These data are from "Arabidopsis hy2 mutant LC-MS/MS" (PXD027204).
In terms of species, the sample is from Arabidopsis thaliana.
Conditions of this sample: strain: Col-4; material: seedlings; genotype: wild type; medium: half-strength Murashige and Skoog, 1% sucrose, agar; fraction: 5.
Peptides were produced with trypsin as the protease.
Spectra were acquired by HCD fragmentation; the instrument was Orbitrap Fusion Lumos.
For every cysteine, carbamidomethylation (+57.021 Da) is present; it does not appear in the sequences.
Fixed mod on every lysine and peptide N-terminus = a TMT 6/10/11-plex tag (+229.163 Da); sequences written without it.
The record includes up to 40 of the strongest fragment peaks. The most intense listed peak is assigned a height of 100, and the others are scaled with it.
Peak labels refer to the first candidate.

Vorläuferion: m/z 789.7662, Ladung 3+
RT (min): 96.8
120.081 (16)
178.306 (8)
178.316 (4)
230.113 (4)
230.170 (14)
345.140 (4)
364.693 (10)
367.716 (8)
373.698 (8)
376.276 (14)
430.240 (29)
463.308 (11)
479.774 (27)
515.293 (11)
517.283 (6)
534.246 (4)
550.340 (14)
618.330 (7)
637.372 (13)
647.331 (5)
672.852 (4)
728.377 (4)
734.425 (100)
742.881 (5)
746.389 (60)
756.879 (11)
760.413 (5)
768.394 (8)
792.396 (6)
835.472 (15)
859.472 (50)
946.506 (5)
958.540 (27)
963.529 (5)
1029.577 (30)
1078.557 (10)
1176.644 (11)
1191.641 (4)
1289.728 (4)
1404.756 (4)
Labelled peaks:
immonium F	120.081
int. TQ	230.113
cleaved tag	230.170
int. DQT	345.140
y5 2+	367.716
y1	376.276
y2	463.308
b3	517.283
y3	550.340
b4	618.330
y4	637.372
b5-H2O	728.377
y5	734.425
b5	746.389
y6	835.472
b6	859.472
y7-NH3	946.506
b7	958.540
y7	963.529
b8	1029.577
y8	1078.557
b9	1176.644
y9	1191.641
b10	1289.728
b11	1404.756
Match: SEATQIVAFLDQTPSSSK - high, 99%
Modified residues: only the fixed ones
Elemental formula: C98[13C]8H173N23[15N]2O35
Mass error: +1.4 ppm
Cleavages seen: 15 of 17
Order not shown by the fragments: S1-A3